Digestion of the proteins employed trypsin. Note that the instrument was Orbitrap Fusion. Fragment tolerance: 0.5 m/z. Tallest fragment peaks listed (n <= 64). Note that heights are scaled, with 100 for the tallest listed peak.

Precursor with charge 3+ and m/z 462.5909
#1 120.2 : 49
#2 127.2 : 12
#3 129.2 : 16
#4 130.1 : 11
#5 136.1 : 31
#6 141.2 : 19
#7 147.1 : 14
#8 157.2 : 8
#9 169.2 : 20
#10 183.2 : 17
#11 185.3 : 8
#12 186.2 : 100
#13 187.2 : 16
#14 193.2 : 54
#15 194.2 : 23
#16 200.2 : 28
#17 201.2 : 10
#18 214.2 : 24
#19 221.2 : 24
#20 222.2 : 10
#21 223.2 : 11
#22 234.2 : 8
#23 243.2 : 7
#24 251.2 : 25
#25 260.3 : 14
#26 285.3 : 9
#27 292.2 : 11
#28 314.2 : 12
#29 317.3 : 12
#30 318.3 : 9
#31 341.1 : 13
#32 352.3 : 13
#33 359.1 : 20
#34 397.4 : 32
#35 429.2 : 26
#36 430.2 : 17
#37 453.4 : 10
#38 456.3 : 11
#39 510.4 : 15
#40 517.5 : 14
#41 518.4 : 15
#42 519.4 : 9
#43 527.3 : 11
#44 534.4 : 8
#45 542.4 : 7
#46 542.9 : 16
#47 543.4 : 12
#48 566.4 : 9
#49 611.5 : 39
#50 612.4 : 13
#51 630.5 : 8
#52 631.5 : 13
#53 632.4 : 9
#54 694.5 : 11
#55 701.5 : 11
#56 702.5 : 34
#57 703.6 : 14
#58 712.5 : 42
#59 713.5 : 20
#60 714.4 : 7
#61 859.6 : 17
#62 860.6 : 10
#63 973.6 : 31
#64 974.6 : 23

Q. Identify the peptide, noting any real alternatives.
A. NVAQNFTTIHLK
Match confidence: firm

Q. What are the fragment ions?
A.
- a2, 186.2
- F immonium, 120.2
- y6, 712.5
- y5, 611.5
- y3, 397.4
- y8, 973.6
- b2, 214.2
- y8 M+1, 974.6
- y6 M+1, 713.5
- y7, 859.6
- y1-H2O, 129.2
- y4, 510.4
- y2, 260.3
- y1, 147.1
- y5 M+1, 612.4
- b5, 527.3
- y7 M+1, 860.6
- b3, 285.3
- y9-H2O²⁺, 542.4
- y2-NH3, 243.2

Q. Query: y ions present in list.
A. y1, y2, y3, y4, y5, y6, y7 and y8.